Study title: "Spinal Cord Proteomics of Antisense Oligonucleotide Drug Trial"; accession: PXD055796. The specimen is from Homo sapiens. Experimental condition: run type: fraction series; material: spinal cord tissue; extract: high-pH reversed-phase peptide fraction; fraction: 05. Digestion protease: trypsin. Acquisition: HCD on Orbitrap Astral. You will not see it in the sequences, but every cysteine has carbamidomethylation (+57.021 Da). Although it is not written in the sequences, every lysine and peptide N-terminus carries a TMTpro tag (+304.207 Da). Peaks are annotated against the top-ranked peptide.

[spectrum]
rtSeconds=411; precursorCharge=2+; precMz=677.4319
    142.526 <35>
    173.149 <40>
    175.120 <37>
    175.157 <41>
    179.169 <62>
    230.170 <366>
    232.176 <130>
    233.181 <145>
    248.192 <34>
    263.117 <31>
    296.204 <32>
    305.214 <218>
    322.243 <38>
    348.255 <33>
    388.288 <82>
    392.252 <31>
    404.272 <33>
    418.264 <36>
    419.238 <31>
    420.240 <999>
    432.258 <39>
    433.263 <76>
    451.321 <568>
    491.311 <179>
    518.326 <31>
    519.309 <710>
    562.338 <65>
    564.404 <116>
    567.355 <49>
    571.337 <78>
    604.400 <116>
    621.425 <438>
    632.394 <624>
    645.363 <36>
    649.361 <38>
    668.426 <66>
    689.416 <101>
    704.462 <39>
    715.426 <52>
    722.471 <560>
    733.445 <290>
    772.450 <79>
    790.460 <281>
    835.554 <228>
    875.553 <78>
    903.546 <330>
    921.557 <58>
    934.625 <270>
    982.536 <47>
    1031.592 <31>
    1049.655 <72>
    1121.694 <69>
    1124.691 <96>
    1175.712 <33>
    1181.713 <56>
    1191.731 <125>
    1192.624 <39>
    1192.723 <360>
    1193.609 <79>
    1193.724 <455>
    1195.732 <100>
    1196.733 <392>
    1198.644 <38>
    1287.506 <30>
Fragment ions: 420.240: b1, 519.309: b2, 632.394: b3, 451.321: y1, 722.471: y4, 621.425: y3, 903.546: b6, 733.445: b4, 790.460: b5, 934.625: y6, 835.554: y5, 305.214: whole tag, 491.311: a2, 564.404: y2, 604.400: a3, 772.450: b5-H2O, 875.553: a6, 668.426: p-H2O^2+, 715.426: b4-H2O, 704.462: y4-H2O
First choice: DVITGLK
Confidence: 99%
Formula: C49[13C]14H110N10[15N]4O17
Precursor error: -2.4 ppm
Share of listed intensity explained: 62%
Bonds covered: 6 of 6
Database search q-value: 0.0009
Measured neutral mass: 1352.849 Da